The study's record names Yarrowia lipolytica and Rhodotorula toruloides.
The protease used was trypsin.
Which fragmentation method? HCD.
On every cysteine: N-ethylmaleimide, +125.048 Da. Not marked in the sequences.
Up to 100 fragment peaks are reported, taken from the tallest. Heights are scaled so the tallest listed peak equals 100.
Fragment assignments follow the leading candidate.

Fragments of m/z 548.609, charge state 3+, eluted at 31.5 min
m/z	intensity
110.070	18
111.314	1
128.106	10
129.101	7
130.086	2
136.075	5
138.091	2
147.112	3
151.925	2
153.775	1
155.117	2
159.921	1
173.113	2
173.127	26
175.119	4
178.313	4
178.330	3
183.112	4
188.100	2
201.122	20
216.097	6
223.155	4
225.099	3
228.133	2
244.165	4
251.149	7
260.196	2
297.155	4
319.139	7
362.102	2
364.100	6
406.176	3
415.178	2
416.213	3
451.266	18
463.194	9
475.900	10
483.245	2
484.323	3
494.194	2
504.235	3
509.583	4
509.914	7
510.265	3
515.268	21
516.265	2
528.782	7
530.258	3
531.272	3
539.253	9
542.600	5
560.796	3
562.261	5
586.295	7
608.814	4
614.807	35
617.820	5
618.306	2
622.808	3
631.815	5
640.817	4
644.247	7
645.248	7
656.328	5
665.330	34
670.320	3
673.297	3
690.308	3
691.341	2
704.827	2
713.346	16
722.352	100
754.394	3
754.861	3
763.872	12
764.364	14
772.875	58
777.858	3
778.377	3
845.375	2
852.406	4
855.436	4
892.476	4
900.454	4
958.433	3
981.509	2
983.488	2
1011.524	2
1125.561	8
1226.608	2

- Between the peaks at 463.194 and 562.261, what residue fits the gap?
  Between the peaks lies a gap of 99.067, matching valine (V), for which the residue mass is 99.068.

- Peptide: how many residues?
  15 residues.

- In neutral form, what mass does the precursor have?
  From (m/z − 1.00728) × 3 we get 1642.805 Da.

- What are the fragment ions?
  319.139 = y_2+; 406.176 = y_3+; 463.194 = y_4+; 562.261 = y_5+; 900.454 = y_8+; 528.782 = y_9++; 586.295 = y_10++; 614.807 = y_11++; 665.330 = y_12++; 722.352 = y_13++; 772.875 = y_14++; 201.122 = b_2+; 416.213 = b_4+; 673.297 = y_6-NH3+; 656.328 = y_12-H2O++; 713.346 = y_13-H2O++; 763.872 = y_14-H2O++; 764.364 = y_14-NH3++; 183.112 = b_2-H2O+; 297.155 = b_3-H2O+; 173.127 = a_2+; 542.600 = precursor-H2O+++; 216.097 = TN internal; 225.099 = SH internal; 228.133 = QV internal; 110.070 = immonium H; 136.075 = immonium Y

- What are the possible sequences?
  VTNTGDRPIQVGSHY
ID confidence: 0.99

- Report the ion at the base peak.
  Identity of m/z 722.352: y_13++ - the last 13 residues (NTGDRPIQVGSHY), charge 2+.

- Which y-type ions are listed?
  y2, y3, y4, y5, y8, y9, y10, y11, y12, y13 and y14.

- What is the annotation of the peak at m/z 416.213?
  mz=416.213; ion=b_4+; description=the first 4 residues (VTNT), charge 1+

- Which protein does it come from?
  urease (FGENESH: predicted gene_15.132, A0A0K3CR89, Rhodotorula toruloides), residues 168 to 182 (not unique: other genes encoding it, 3).